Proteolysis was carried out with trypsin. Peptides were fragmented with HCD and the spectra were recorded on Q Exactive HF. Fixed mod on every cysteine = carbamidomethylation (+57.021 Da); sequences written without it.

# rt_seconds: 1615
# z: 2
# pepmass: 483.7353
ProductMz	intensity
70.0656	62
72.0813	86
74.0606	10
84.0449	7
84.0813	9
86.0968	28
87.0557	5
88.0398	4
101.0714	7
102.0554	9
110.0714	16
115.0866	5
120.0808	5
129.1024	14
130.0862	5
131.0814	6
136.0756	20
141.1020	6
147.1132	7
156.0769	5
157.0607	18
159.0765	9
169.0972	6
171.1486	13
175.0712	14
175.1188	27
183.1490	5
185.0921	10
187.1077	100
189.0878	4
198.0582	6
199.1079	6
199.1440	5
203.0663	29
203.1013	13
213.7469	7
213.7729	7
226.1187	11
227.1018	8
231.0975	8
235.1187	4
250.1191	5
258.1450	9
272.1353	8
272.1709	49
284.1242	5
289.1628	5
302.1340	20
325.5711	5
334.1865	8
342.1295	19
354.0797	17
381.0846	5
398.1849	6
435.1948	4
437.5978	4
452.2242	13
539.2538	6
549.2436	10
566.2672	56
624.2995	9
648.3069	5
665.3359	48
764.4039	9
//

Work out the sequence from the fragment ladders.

At charge 2+, a precursor m/z of 483.7353 gives a neutral mass of 965.456 Da.

y ions, from the C-terminus, starting at water plus a proton (19.018):
y1 175.1188: +156.1010 = R
y2 289.1628: +114.0440 = N
y3 452.2242: +163.0614 = Y
y4 566.2672: +114.0430 = N
y5 665.3359: +99.0687 = V
y6 764.4039: +99.0680 = V
Spacing between the final y ion and MH+: 202.06 = a gap that fits A + M, or D + S (order open)

b series read N-terminus first; origin at a proton (1.007):
b2 203.0663: +202.0590 = a gap that fits A + M, or D + S (order open)
b3 302.1340: +99.0677 = V

What the steps support is <gap 202.0590>VVNYNR; they leave the rest open.

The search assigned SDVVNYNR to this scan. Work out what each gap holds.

202.0590: SD, 202.059 by calculation
Calculated mass 965.457 Da; observed 965.456 Da.

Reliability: 99%
Ions assigned: 175.1188 (y1); 289.1628 (y2); 452.2242 (y3); 566.2672 (y4); 665.3359 (y5); 764.4039 (y6); 203.0663 (b2); 302.1340 (b3); 272.1353 (y2-NH3); 435.1948 (y3-NH3); 549.2436 (y4-NH3); 648.3069 (y5-NH3); 284.1242 (b3-H2O); 175.0712 (a2); 72.0813 (immonium V); 87.0557 (immonium N); 88.0398 (immonium D); 136.0756 (immonium Y)